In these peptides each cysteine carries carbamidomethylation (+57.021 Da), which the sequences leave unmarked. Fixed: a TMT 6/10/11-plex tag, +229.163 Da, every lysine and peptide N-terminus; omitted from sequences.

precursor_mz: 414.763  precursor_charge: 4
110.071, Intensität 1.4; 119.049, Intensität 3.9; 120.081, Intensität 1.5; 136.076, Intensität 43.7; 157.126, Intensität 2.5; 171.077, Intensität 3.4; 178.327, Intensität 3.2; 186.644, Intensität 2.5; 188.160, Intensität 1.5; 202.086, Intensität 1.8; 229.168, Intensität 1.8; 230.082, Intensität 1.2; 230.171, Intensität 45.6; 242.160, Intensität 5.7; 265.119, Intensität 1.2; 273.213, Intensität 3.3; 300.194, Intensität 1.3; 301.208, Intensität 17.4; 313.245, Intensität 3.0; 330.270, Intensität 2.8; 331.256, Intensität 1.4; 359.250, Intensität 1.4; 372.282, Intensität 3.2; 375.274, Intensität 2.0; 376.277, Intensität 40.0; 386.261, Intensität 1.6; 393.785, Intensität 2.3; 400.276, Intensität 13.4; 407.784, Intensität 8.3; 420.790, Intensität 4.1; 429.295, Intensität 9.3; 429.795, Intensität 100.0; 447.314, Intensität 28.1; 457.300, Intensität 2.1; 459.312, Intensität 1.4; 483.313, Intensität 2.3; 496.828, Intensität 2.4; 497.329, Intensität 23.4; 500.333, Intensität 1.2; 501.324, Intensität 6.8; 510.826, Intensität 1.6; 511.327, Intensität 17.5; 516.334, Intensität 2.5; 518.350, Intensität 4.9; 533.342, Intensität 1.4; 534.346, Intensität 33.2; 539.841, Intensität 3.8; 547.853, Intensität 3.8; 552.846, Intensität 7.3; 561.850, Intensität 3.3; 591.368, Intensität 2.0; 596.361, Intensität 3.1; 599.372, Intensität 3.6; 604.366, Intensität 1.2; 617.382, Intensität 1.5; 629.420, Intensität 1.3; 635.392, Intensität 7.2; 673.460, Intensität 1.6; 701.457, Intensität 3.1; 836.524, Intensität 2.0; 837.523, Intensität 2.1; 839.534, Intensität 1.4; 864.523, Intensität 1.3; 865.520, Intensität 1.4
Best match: AVTKYTSAK
Reliability: 0.99
Other candidates: none found
Modifications: only the fixed ones | Theoretical neutral mass: 1655.0226 Da | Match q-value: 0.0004
Ions assigned: 136.08 -> Y immonium | 230.17 -> intact tag | 265.12 -> internal YT | 273.21 -> a1 | 301.21 -> b1 | 359.25 -> y1-NH3 | 372.28 -> a2 | 376.28 -> y1 | 400.28 -> b2 | 420.79 -> b4-H2O 2+ | 429.80 -> b4 2+ | 447.31 -> y2 | 459.31 -> internal TK | 483.31 -> b3-H2O | 501.32 -> b3 | 511.33 -> b5 2+ | 516.33 -> y3-H2O | 534.35 -> y3 | 552.85 -> b6-H2O 2+ | 561.85 -> b6 2+ | 596.36 -> b7-H2O 2+ | 617.38 -> y4-H2O | 635.39 -> y4

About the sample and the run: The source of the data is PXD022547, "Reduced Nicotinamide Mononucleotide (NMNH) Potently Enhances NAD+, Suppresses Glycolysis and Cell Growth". Sample: Homo sapiens. Sample details: material: cultured cells. Proteins were subjected to digestion with trypsin. MS2 spectra: HCD, acquired on Orbitrap Fusion Lumos.